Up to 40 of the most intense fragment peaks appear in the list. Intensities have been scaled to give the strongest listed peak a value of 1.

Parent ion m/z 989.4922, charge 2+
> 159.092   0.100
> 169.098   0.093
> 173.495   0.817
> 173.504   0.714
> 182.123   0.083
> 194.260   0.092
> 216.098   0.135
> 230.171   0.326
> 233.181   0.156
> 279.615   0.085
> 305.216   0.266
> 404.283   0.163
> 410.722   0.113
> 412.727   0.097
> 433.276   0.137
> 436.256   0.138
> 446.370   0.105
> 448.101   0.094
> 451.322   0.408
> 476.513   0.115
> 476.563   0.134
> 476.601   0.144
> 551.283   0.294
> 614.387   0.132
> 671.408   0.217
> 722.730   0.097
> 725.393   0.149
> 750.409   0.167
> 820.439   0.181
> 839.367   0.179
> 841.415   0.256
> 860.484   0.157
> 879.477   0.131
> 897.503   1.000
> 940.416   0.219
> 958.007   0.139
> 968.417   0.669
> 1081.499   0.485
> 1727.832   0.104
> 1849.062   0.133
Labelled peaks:
451.322  y1
614.387  y2
671.408  y3
897.503  y5
436.256  b1
551.283  b2
839.367  b4
968.417  b5
1081.499  b6
940.416  a5
305.216  tag ion
Candidates: {"(tmtpro)-MDC(cam)QEIPEGYK(tmtpro)": "90%"}
Modifications: a TMTpro tag on the N-terminus, carbamidomethylation on C3 and a TMTpro tag on K11
Elemental formula: C73[13C]14H138N16[15N]4O27S2
Calculated mass: 1976.9833 Da
Explained intensity: 43%
Backbone bonds with an ion: 8 of 10
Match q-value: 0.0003

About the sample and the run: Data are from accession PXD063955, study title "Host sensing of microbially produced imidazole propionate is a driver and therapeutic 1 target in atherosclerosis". Sample origin: Mus musculus. The study tests whether the microbial metabolite imidazole propionate (ImP) drives atherosclerosis through the imidazoline-1 receptor in myeloid cells. Mouse bone marrow-derived macrophages and embryonic fibroblasts were treated in vitro with or without ImP (10 µM), with or without the receptor antagonist AGN192403, for 3 h, then analysed by proteomics and phosphoproteomics. The enzyme used for digestion was trypsin. These are HCD spectra acquired on Orbitrap Fusion.